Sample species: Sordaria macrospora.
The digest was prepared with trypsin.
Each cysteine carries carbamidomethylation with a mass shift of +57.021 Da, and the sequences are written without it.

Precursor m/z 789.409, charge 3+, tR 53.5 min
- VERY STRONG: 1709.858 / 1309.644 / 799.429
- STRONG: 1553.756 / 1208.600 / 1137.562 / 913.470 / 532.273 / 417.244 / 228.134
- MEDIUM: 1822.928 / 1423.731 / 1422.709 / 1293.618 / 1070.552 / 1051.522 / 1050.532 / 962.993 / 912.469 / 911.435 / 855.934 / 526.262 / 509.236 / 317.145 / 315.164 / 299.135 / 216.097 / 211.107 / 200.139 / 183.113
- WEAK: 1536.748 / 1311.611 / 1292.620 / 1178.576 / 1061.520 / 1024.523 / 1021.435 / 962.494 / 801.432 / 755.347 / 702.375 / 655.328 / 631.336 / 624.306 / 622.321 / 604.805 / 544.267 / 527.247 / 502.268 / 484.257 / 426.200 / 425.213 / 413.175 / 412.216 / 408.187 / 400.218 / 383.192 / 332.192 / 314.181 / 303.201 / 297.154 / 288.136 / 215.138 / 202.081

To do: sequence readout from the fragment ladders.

In neutral form, the 3+ precursor at m/z 789.409 has a mass of 2365.205 Da.

Stepping through the y ions from the C-terminus, beginning from water plus a proton (19.018):
y 303.201: +284.183 = a gap, perhaps K + R
y 417.244: +114.043 = N
y 532.273: +115.029 = D
y 631.336: +99.063 = V
y 702.375: +71.039 = A
y 799.429: +97.054 = P
y 913.470: +114.041 = N
y 1050.532: +137.062 = H
y 1137.562: +87.030 = S
y 1208.600: +71.038 = A
y 1309.644: +101.044 = T
y 1422.709: +113.065 = L/I
y 1553.756: +131.047 = M
y 1709.858: +156.102 = a gap, perhaps R, or G + V
y 1822.928: +113.070 = L/I
Subtracting the last y ion from MH+: 543.28 = a gap (residues unknown)

b ions read from the N-terminal end; the starting point is a proton (1.007):
b2 228.134: +227.127 = a gap, perhaps A + R, or L/I + N, or Q + V
b3 315.164: +87.030 = S
b5 544.267: +229.103 = a gap, perhaps Q + T

Sequence with mass gaps: [227.127]S[229.103]L[156.102]MLTASHNPAVDN[284.183]. L is written for L/I.

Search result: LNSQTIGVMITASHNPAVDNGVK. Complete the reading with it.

The gap of 227.127 is LN, calculated 227.127.
The gap of 229.103 is QT, calculated 229.106.
The gap of 156.102 is GV, calculated 156.090.
The gap of 284.183 is GVK, calculated 284.185.
Its calculated mass is 2365.206 Da, and the precursor gives 2365.205.

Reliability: very strong
Fragment ions: 200.139 = a2, 202.081 = internal-NS, 211.107 = b2-NH3, 215.138 = internal-TI, 216.097 = internal-SQ, 228.134 = b2, 288.136 = internal-GVM, 297.154 = b3-H2O, 299.135 = internal-SQT-H2O, 303.201 = y3, 315.164 = b3, 317.145 = internal-SQT, 383.192 = internal-PAVD, 400.218 = y8²⁺, 417.244 = y4, 425.213 = b4-H2O, 426.200 = b4-NH3, 526.262 = b5-H2O, 527.247 = b5-NH3, 532.273 = y5, 544.267 = b5, 604.805 = y12²⁺, 631.336 = y6, 655.328 = y13²⁺, 702.375 = y7, 799.429 = y8, 913.470 = y9, 962.494 = y19²⁺, 1050.532 = y10, 1061.520 = y21-NH3²⁺, 1137.562 = y11, 1208.600 = y12, 1292.620 = y13-NH3, 1309.644 = y13, 1422.709 = y14, 1536.748 = y15-NH3, 1553.756 = y15, 1709.858 = y17, 1822.928 = y18